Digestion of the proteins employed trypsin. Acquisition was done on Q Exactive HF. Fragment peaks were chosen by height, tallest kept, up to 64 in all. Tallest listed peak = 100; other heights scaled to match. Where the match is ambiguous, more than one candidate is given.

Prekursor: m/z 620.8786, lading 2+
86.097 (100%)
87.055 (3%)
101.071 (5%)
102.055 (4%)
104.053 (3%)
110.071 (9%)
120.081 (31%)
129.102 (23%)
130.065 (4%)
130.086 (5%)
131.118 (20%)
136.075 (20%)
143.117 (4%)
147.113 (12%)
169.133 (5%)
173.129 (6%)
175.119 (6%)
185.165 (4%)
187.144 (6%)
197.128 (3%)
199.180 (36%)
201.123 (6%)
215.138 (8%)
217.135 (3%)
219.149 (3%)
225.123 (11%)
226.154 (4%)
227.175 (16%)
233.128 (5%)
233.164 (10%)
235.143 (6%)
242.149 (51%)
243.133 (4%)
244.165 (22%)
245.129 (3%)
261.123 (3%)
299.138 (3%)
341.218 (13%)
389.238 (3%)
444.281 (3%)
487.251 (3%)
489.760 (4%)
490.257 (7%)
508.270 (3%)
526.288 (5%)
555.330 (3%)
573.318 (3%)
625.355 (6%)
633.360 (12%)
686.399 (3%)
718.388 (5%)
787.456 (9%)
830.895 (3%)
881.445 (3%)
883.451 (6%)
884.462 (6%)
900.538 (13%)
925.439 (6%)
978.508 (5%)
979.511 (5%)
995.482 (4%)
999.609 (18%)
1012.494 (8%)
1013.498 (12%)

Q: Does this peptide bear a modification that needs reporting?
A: Modifications to report: none.

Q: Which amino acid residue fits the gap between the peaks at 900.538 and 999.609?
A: The peaks are 99.071 apart, matching valine (V) with residue mass 99.068.

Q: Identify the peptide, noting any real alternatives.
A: LQVITLESIPK (prob. 99%)

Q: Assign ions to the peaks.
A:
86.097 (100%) immonium L/I
87.055 (3%) ?
101.071 (5%) immonium Q
102.055 (4%) immonium E
104.053 (3%) ?
110.071 (9%) ?
120.081 (31%) ?
129.102 (23%) y1-H2O
130.065 (4%) ?
130.086 (5%) y1-NH3
131.118 (20%) ?
136.075 (20%) ?
143.117 (4%) ?
147.113 (12%) y1
169.133 (5%) ?
173.129 (6%) internal SI-CO
175.119 (6%) ?
185.165 (4%) ?
187.144 (6%) internal IT-CO
197.128 (3%) internal IT-H2O
199.180 (36%) ?
201.123 (6%) internal SI
215.138 (8%) internal IT
217.135 (3%) ?
219.149 (3%) ?
225.123 (11%) b2-NH3
226.154 (4%) y2-H2O
227.175 (16%) ?
233.128 (5%) ?
233.164 (10%) ?
235.143 (6%) ?
242.149 (51%) b2
243.133 (4%) internal LE
244.165 (22%) y2
245.129 (3%) ?
261.123 (3%) ?
299.138 (3%) ?
341.218 (13%) b3
389.238 (3%) ?
444.281 (3%) y4
487.251 (3%) ?
489.760 (4%) ?
490.257 (7%) ?
508.270 (3%) ?
526.288 (5%) ?
555.330 (3%) y10-H2O^2
573.318 (3%) y5
625.355 (6%) ?
633.360 (12%) ?
686.399 (3%) ?
718.388 (5%) ?
787.456 (9%) y7
830.895 (3%) ?
881.445 (3%) ?
883.451 (6%) ?
884.462 (6%) ?
900.538 (13%) y8
925.439 (6%) ?
978.508 (5%) ?
979.511 (5%) ?
995.482 (4%) ?
999.609 (18%) y9
1012.494 (8%) ?
1013.498 (12%) ?
Another precursor seems to contribute: LLESYPFLEK (2+), giving b2 227.175 | y3 389.238 | y5 633.360 | y7 883.451 | y8 1012.494